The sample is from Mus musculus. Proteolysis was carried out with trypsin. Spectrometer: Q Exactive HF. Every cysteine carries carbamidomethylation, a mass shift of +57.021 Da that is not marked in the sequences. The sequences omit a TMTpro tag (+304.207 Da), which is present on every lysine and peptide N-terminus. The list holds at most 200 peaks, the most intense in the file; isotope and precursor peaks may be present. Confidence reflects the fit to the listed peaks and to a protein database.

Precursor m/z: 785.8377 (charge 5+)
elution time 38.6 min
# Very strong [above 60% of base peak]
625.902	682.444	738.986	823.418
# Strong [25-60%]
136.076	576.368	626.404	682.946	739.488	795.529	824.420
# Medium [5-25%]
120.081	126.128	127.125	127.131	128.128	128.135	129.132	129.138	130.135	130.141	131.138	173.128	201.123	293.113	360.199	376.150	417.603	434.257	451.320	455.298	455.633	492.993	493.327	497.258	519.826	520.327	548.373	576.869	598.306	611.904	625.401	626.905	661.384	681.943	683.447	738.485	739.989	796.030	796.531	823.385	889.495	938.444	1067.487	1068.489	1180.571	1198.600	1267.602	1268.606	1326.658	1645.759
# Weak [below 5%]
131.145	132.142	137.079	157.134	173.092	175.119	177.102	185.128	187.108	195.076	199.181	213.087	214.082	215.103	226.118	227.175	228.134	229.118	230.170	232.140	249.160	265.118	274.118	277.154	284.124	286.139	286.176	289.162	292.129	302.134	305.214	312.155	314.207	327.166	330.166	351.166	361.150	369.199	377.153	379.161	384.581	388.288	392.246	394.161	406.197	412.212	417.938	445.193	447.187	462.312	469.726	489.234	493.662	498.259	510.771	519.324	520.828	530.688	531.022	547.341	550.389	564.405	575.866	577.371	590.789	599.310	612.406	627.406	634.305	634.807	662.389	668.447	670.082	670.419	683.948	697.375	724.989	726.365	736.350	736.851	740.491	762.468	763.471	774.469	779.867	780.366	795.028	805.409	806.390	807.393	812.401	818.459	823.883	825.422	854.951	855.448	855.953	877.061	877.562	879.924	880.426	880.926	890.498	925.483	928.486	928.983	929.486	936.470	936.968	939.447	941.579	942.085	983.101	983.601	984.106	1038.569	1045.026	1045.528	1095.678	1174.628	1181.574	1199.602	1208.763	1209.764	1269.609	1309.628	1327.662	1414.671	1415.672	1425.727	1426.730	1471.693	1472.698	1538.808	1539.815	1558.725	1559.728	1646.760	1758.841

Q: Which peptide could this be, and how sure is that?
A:
1. SVKDLVILLYETALLSSGFSLEDPQTHANR: 99%

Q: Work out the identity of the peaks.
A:
ion	m/z
y1	175.119
y2	289.162
y3	360.199
y4	497.258
y5	598.306
y6	726.365
y7	823.418
y7^2+	412.212
y8	938.444
y8^2+	469.726
y9	1067.487
y10	1180.571
y10^2+	590.789
y11	1267.602
y11^2+	634.305
y12	1414.671
y13	1471.693
y13^2+	736.350
y14	1558.725
y14^2+	779.867
y15	1645.759
y15^2+	823.385
y16	1758.841
y16^2+	879.924
y17^2+	936.470
y25^3+	925.483
b1	392.246
b3^2+	462.312
b4^2+	519.826
b5^2+	576.368
b6^2+	625.902
b7^2+	682.444
b8^2+	738.986
b9^2+	795.529
b10^2+	877.061
b11^2+	941.579
y7-H2O	805.409
y7-NH3	806.390
b12-H2O^2+	983.101
internal AL-CO	157.134
internal TA	173.092
internal LS-CO	173.128
internal AL	185.128
internal IL-CO	199.181
internal LS	201.123
internal DP	213.087
internal PQ	226.118
internal IL	227.175
internal DL	229.118
internal LY-CO	249.160
internal YE-CO	265.118
internal SGF-H2O	274.118
internal LY	277.154
internal ETA-H2O	284.124
internal TAL	286.176
internal SGF	292.129
internal YE	293.113
internal ETA	302.134
internal SLE-H2O	312.155
internal LLS	314.207
internal PQT	327.166
internal SLE	330.166
internal YET-H2O	376.150
internal SSGF	379.161
internal YET	394.161
internal LYE	406.197
internal SLED	445.193
imm(F)	120.081
imm(Y)	136.076
tag ion	305.214
reporter ion	126.128
reporter ion	127.125
reporter ion	127.131
reporter ion	128.128
reporter ion	128.135
reporter ion	129.132
reporter ion	129.138
reporter ion	130.135
reporter ion	130.141
reporter ion	131.138
reporter ion	131.145
reporter ion	132.142
imm(Y) isotope	137.079
internal YET-H2O isotope	377.153
y4 isotope	498.259
b4^2+ isotope	520.327
b4^2+ 2nd isotope	520.828
b5^2+ isotope	576.869
b5^2+ 2nd isotope	577.371
y5 isotope	599.310
b6^2+ isotope	626.404
b6^2+ 2nd isotope	626.905
b6^2+ 3rd isotope	627.406
y11^2+ isotope	634.807
b7^2+ isotope	682.946
b7^2+ 2nd isotope	683.447
b7^2+ 3rd isotope	683.948
y13^2+ isotope	736.851
b8^2+ isotope	739.488
b8^2+ 2nd isotope	739.989
b8^2+ 3rd isotope	740.491
y14^2+ isotope	780.366
b9^2+ isotope	796.030
b9^2+ 2nd isotope	796.531
y7-NH3 isotope	807.393
y15^2+ isotope	823.883
y7 isotope	824.420
y7 2nd isotope	825.422
b10^2+ isotope	877.562
y16^2+ isotope	880.426
y16^2+ 2nd isotope	880.926
y17^2+ isotope	936.968
y8 isotope	939.447
b11^2+ isotope	942.085
b12-H2O^2+ isotope	983.601
b12-H2O^2+ 2nd isotope	984.106
y9 isotope	1068.489
y10 isotope	1181.574
y11 isotope	1268.606
y11 2nd isotope	1269.609
y12 isotope	1415.672
y13 isotope	1472.698
y14 isotope	1559.728
y15 isotope	1646.760

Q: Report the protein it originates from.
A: Heat shock protein HSP 90-alpha (Hsp90aa1, P07901), residues 659 to 688.

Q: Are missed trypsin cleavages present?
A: Number missed: 1, directly after K3.

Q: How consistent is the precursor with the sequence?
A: The deviation from the calculated m/z of 785.8371 is +0.7 ppm.

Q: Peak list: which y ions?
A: y1, y2, y3, y4, y5, y6, y7, y8, y9, y10, y11, y12, y13, y14, y15, y16, y17 and y25.